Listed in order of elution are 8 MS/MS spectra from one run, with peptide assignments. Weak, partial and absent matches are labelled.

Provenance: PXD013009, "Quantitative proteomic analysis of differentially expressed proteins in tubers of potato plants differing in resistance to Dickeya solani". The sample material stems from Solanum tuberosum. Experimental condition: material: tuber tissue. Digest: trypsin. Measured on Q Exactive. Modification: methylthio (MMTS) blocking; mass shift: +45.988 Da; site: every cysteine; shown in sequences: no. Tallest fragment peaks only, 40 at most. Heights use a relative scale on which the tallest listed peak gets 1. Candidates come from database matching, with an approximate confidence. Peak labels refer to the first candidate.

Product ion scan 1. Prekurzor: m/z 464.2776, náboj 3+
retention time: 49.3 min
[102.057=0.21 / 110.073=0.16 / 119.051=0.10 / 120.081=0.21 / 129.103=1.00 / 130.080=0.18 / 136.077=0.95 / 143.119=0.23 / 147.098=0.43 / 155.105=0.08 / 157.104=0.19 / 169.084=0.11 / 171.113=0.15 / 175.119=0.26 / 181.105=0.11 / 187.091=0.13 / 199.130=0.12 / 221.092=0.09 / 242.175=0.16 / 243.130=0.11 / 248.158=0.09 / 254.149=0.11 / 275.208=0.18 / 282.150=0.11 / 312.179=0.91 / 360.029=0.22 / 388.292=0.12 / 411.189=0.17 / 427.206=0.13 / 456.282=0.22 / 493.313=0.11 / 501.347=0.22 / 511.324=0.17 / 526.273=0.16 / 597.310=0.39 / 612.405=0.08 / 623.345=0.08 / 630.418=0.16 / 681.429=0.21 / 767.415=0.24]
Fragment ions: y1 +R (175.119); y2 +H (312.179); y3 +D (427.206); y4 +V (526.273); y5 +A (597.310); y7 +GI (767.415); b5 (511.324); b7 +IG (681.429); y12-NH3 2+ (623.345); b5-H2O (493.313); H immonium (110.073)
Peptide: KLAPTIGIAVDHR, very high, 99%
PTMs: none
Molecular formula: C62H107N19O17
Calculated mass: 1389.8092 Da
Mass error: +1.2 ppm

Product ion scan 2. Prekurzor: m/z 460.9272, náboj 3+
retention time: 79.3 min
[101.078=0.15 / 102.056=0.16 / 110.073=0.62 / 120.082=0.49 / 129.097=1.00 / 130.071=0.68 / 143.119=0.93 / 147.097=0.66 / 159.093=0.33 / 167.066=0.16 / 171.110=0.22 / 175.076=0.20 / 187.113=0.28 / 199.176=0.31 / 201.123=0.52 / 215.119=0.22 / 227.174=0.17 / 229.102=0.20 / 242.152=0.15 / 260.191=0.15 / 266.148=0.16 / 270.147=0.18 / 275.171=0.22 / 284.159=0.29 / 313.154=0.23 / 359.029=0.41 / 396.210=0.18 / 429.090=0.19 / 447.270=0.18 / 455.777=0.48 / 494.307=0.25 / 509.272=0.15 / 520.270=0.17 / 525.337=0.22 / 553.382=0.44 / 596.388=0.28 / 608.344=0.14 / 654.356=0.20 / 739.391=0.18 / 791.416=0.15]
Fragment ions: y4 (494.307); y5 +N (608.344); y6 +M (739.391); b3-H2O (270.147); H immonium (110.073)
Peptide: SSLLLQMNPIHK, high, 90%
PTMs: none
Molecular formula: C61H105N17O17S
Calculated mass: 1379.7595 Da
Mass error: +0.2 ppm
Source protein: Glutathione S-transferase (KY290_011643, A0ABQ7W1A1)

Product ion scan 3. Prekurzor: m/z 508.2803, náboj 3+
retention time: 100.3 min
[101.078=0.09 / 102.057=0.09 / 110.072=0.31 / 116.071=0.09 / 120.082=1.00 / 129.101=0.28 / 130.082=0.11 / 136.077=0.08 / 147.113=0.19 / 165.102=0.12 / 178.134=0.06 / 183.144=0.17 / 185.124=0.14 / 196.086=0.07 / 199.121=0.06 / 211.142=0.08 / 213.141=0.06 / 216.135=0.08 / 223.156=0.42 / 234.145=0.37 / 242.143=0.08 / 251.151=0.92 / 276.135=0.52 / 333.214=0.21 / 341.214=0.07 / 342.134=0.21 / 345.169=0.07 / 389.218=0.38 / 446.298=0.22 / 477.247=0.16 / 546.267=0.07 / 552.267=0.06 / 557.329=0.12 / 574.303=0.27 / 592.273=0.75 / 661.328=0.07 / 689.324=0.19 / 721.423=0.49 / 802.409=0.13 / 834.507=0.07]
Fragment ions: y1 +K (147.113); y2 +S (234.145); y3 +V (333.214); y4 +L (446.298); y6 +FQ (721.423); y7 +L (834.507); b2 +HL (251.151); b4 +PE (477.247); b5 +D (592.273); b6 +P (689.324); b6 2+ (345.169); b7 +L (802.409); y1-H2O (129.101); y2-H2O (216.135); y5-NH3 (557.329); a2 (223.156); a6 (661.328); int(LP) (211.142); int(FQ) (276.135); int(LFQ) (389.218); int(PEDPL) (552.267); E immonium (102.057); H immonium (110.072); F immonium (120.082)
Peptide: HLPEDPLFQLVSK, very high, 99%
PTMs: none
Molecular formula: C71H111N17O20
Calculated mass: 1521.8191 Da
Mass error: -0.0 ppm

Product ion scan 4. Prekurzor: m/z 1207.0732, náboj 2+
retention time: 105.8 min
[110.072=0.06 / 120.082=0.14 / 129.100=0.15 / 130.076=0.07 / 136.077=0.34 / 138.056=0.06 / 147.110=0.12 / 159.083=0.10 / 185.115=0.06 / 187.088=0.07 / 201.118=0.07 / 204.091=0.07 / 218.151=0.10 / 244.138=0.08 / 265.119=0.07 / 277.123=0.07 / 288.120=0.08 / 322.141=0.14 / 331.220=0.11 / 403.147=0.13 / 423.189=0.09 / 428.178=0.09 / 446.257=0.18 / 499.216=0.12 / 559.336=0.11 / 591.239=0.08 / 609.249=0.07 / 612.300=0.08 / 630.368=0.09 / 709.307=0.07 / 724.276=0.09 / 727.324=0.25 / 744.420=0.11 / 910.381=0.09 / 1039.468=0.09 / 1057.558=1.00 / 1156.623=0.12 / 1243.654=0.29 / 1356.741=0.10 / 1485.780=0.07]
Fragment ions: y1 +K (147.110); y2 +A (218.151); y4 +DL (446.257); y5 +L (559.336); y7 +NA (744.420); y10 +PSE (1057.558); y11 +V (1156.623); y12 +S (1243.654); y13 +I (1356.741); y14 +E (1485.780); b3 +TGY (322.141); b4 +T (423.189); b6 +GE (609.249); b7 +D (724.276); b6-H2O (591.239); int(YT) (265.119); int(TGE) (288.120); int(TGED) (403.147); int(PSEN) (428.178); int(PSENA) (499.216); int(PSENAL) (612.300); F immonium (120.082); Y immonium (136.077)
Peptide: TGYTGEDGFEISVPSENALDLAK, very high, 99%
PTMs: none
Molecular formula: C105H161N25O40
Calculated mass: 2412.1333 Da
Mass error: -0.6 ppm

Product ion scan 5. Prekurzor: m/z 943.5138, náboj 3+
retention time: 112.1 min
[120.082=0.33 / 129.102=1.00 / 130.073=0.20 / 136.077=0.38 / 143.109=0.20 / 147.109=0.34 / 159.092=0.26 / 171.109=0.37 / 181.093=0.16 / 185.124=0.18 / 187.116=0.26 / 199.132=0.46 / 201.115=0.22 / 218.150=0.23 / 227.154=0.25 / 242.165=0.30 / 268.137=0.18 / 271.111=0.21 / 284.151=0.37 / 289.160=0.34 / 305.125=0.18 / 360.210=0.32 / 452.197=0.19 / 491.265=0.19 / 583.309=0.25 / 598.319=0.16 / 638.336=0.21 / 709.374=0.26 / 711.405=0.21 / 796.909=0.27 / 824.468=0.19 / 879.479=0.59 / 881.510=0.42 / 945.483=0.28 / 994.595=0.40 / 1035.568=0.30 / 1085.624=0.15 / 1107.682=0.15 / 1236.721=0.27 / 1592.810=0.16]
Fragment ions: y2 +AK (218.150); y5 +MAA (491.265); y6 +F (638.336); y7 +A (709.374); y9 +GL (879.479); y11 +GV (1035.568); y17 (1592.810); y17 2+ (796.909); b9 (881.510); b10 +L (994.595); b11 +I (1107.682); b12 +E (1236.721); y1-H2O (129.102); int(PGESVL) (583.309); F immonium (120.082)
Peptide: GLIKPGESVLIEPTSGNTGVGLAFMAAAK, high, 90%
PTMs: none
Molecular formula: C126H210N32O39S
Calculated mass: 2827.5154 Da
Mass error: +1.5 ppm

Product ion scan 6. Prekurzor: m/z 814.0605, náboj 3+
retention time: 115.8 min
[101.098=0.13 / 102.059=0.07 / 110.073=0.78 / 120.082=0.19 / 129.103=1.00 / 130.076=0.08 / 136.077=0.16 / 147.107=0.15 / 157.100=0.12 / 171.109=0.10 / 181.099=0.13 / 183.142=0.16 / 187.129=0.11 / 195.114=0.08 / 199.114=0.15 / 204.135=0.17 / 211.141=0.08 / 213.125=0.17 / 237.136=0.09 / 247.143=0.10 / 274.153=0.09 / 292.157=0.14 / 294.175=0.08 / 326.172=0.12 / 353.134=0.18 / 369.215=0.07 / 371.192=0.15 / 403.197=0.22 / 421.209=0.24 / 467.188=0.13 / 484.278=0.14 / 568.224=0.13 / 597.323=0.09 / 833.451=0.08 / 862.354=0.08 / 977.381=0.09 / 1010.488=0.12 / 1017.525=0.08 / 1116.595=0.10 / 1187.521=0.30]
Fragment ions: y2 +GK (204.135); y3 +C (353.134); y5 +TN (568.224); y7 +FF (862.354); y8 +D (977.381); y10 +PL (1187.521); y18 2+ (1010.488); b3 +KYE (421.209); b9 (1017.525); b10 +V (1116.595); y1-H2O (129.103); b2-H2O (274.153); b3-H2O (403.197); int(VH) (237.136); int(PLD) (326.172); int(PTIG) (369.215); int(PTIGVE) (597.323); H immonium (110.073); F immonium (120.082); Y immonium (136.077)
Peptide: KYEPTIGVEVHPLDFFTNCGK, high, 90%
PTMs: only the fixed ones
Molecular formula: C111H166N26O32S2
Calculated mass: 2439.1603 Da
Mass error: -0.3 ppm

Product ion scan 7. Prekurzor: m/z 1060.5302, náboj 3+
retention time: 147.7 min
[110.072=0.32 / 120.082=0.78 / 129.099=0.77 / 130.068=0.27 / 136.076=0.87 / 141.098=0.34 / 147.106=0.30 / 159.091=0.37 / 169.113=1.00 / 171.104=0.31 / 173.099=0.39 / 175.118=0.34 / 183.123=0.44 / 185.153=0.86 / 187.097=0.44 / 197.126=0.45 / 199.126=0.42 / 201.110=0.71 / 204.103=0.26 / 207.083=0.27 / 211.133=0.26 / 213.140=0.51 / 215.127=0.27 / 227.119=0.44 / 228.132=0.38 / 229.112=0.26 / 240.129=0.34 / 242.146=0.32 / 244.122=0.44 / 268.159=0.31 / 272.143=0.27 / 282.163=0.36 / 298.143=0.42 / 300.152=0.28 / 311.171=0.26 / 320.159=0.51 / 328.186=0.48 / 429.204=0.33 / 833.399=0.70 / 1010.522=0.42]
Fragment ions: y1 +R (175.118); y7 (833.399); y18 2+ (1010.522); b3 +LVD (328.186); F immonium (120.082)
Peptide: LVDTNGAGDAFVGGFLSQLVQEKPIAECVR, low, 60%

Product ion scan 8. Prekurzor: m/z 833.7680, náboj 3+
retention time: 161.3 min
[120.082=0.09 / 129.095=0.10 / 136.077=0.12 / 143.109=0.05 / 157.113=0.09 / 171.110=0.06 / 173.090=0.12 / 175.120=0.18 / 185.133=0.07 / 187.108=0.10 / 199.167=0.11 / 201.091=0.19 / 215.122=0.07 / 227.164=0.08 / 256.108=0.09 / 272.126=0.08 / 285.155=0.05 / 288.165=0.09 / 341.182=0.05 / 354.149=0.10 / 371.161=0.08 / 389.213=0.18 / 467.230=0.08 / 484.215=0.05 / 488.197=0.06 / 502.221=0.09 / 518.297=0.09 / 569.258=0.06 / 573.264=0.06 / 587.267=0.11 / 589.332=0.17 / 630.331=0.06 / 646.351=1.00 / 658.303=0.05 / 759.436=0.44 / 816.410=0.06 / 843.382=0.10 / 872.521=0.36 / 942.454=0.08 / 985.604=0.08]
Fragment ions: y1 +R (175.120); y4 +ETL (518.297); y5 +A (589.332); y6 +G (646.351); y7 +L (759.436); y8 +L (872.521); y9 +I (985.604); b3 +AEA (272.126); b5 +TD (488.197); b6 +V (587.267); b7 +A (658.303); b9 +NA (843.382); b10 +V (942.454); b6-H2O (569.258); a2 (173.090); int(VAN) (285.155)
Peptide: AEATDVANAVLDGTDAILLGAETLR, very high, 99%
PTMs: none
Molecular formula: C106H179N29O40
Calculated mass: 2498.2864 Da
Mass error: -1.7 ppm